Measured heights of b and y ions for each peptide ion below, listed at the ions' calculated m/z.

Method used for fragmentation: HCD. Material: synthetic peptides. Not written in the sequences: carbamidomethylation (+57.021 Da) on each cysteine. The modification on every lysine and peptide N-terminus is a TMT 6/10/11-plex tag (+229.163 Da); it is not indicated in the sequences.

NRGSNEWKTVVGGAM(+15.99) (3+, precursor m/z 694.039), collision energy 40
166.053 (999) [y1]
237.090 (240) [y2]
250.661 (50) [b2^2]
294.112 (70) [y3]
344.213 (90) [b1]
351.133 (90) [y4]
379.709 (70) [b5^2]
444.230 (250) [b6^2]
500.314 (60) [b2]
537.270 (50) [b7^2]
644.368 (40) [b4]
715.899 (240) [b8^2]
758.411 (330) [b5]
766.423 (260) [b9^2]
815.957 (160) [b10^2]
865.491 (50) [b11^2]
887.453 (120) [b6]
894.002 (50) [b12^2]
922.513 (100) [b13^2]
1073.533 (50) [b7]

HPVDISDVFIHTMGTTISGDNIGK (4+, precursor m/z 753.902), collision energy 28
273.694 (10) [y3^2]
339.692 (30) [b4^2]
367.229 (50) [b1]
376.276 (70) [y1]
396.234 (10) [b5^2]
433.297 (999) [y2]
497.264 (60) [b7^2]
546.381 (120) [y3]
546.798 (50) [b8^2]
620.332 (30) [b9^2]
641.007 (10) [y16^3]
660.424 (40) [y4]
678.377 (30) [b4]
745.404 (70) [b11^2]
775.451 (20) [y5]
785.061 (10) [b20^3]
795.927 (30) [b12^2]
817.419 (20) [y21^3]
832.473 (30) [y6]
860.770 (60) [b22^3]
861.448 (140) [b13^2]
889.958 (30) [b14^2]
919.505 (40) [y7]
940.482 (30) [b15^2]
991.006 (60) [b16^2]
993.520 (20) [b7]
1047.548 (40) [b17^2]
1091.064 (20) [b18^2]
1092.589 (30) [b8]
1177.088 (40) [b20^2]
1225.625 (10) [y21^2]
1234.110 (50) [b21^2]
1352.741 (20) [b10]

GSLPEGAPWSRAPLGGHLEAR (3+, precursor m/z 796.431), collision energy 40
175.119 (739) [y1]
246.156 (999) [y2]
287.192 (210) [b1]
313.174 (20) [y5^2]
370.196 (60) [y7^2]
374.224 (719) [b2]
375.199 (50) [y3]
475.264 (40) [y9^2]
487.308 (939) [b3]
584.361 (60) [b4]
588.833 (30) [y11^2]
625.342 (80) [y5]
632.349 (30) [y12^2]
682.363 (70) [y6]
684.367 (250) [b11^2]
713.403 (290) [b5]
719.886 (40) [b12^2]
739.385 (250) [y7]
768.412 (30) [b13^2]
770.425 (569) [b6]
773.916 (100) [y14^2]
809.434 (50) [y15^2]
824.954 (60) [b14^2]
837.945 (360) [y16^2]
841.462 (779) [b7]
852.469 (120) [y8]
853.465 (160) [b15^2]
881.976 (559) [b16^2]
938.514 (40) [b8]
949.521 (769) [y9]
950.505 (430) [b17^2]
950.992 (410) [y18^2]
1007.047 (40) [b18^2]
1007.534 (110) [y19^2]
1020.559 (450) [y10]
1051.051 (60) [y20^2]
1071.568 (90) [b19^2]
1107.087 (160) [b20^2]
1124.594 (60) [b9]

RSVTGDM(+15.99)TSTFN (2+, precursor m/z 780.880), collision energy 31
133.061 (190) [y1]
280.129 (450) [y2]
381.177 (70) [y3]
386.271 (70) [b1]
423.238 (999) [b6^2]
468.209 (50) [y4]
473.303 (30) [b2]
496.755 (100) [b7^2]
547.279 (160) [b8^2]
569.257 (20) [y5]
572.372 (70) [b3]
590.795 (330) [b9^2]
641.319 (609) [b10^2]
673.419 (50) [b4]
714.853 (400) [b11^2]
716.292 (50) [y6]
730.441 (20) [b5]
845.468 (300) [b6]
992.503 (20) [b7]
1093.551 (20) [b8]
1180.583 (30) [b9]
1281.631 (30) [b10]

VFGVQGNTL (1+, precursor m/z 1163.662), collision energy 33
233.150 (20) [y2]
329.239 (879) [b1]
476.307 (579) [b2]
532.273 (50) [y5]
533.328 (959) [b3]
632.397 (999) [b4]
760.456 (649) [b5]
817.477 (230) [b6]
835.431 (60) [y8]
931.520 (330) [b7]
1032.568 (160) [b8]

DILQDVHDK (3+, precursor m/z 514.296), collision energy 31
314.684 (889) [y3^2]
345.197 (60) [b1]
364.219 (569) [y4^2]
376.276 (260) [y1]
421.732 (60) [y5^2]
458.281 (180) [b2]
485.761 (10) [y6^2]
491.303 (679) [y2]
525.793 (120) [b7^2]
542.303 (20) [y7^2]
571.365 (240) [b3]
583.306 (90) [b8^2]
598.845 (20) [y8^2]
628.362 (390) [y3]
699.424 (80) [b4]
727.430 (30) [y4]
814.451 (999) [b5]
842.457 (40) [y5]
913.519 (300) [b6]

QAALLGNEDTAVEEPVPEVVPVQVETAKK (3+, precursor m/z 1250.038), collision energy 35
358.229 (114) [b1]
376.276 (285) [y1]
429.266 (143) [b2]
500.303 (228) [b3]
613.387 (342) [b4]
726.471 (457) [b5]
729.458 (628) [y9^2]
733.534 (114) [y2]
778.992 (86) [y10^2]
783.493 (57) [b6]
804.571 (57) [y3]
897.536 (171) [b7]
905.618 (143) [y4]
941.574 (228) [y13^2]
1026.578 (114) [b8]
1034.661 (143) [y5]
1133.729 (86) [y6]
1141.605 (257) [b9]
1242.653 (200) [b10]
1261.788 (143) [y7]
1313.690 (342) [b11]
1412.758 (228) [b12]
1457.909 (999) [y9]
1541.801 (200) [b13]
1556.978 (143) [y10]
1670.844 (200) [b14]
1866.965 (86) [b16]
1882.141 (257) [y13]